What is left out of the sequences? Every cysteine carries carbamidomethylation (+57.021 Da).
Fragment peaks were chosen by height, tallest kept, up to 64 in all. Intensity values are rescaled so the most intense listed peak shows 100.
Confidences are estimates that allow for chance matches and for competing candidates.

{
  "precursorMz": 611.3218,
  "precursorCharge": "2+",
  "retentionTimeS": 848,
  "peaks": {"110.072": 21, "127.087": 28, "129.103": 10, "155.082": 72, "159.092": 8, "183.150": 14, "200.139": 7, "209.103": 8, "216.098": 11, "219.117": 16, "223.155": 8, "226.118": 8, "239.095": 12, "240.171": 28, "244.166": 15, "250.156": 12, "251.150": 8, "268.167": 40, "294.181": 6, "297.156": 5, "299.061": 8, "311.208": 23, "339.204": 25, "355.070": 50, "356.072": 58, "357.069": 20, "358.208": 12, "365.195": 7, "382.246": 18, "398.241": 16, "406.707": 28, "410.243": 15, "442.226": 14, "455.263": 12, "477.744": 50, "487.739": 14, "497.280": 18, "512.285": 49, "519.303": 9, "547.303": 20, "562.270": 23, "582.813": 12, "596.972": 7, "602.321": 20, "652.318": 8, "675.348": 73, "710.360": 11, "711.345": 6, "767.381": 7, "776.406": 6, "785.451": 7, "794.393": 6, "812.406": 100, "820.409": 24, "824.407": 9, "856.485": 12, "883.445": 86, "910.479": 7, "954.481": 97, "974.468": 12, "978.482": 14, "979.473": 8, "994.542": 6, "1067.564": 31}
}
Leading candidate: GPIAAHYGGPGPK (confidence 0.99)
Elemental formula: C56H84N16O15
Theoretical neutral mass: 1220.6302 Da
Precursor mass error: -0.9 ppm
Bond coverage: 10 of 12
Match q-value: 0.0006
Taxon: Homo sapiens
Order not fixed by the main ion series: P10-G11, P12-K13
Peaks accounted for: [(110.072, "imm H"), (127.087, "a2"), (129.103, "y1-H2O"), (155.082, "b2"), (209.103, "AH internal"), (240.171, "a3"), (244.166, "y2"), (250.156, "b3-H2O"), (268.167, "b3"), (311.208, "a4"), (339.204, "b4"), (382.246, "a5"), (398.241, "y4"), (406.707, "y8++"), (410.243, "b5"), (442.226, "y9++"), (455.263, "y5"), (477.744, "y10++"), (512.285, "y6"), (519.303, "a6"), (547.303, "b6"), (582.813, "y12++"), (602.321, "precursor-H2O++"), (675.348, "y7"), (710.360, "b7"), (767.381, "b8"), (812.406, "y8"), (824.407, "b9"), (883.445, "y9"), (954.481, "y10"), (978.482, "b11"), (1067.564, "y11")]

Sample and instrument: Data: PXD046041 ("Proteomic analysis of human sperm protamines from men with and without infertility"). Material from Homo sapiens was analysed. Conditions of this sample: material: sperm; extract: acid-extracted protamines, gel bands of protamine 1 and 2. The enzyme used for digestion was trypsin. Instrument used: Orbitrap Fusion Lumos.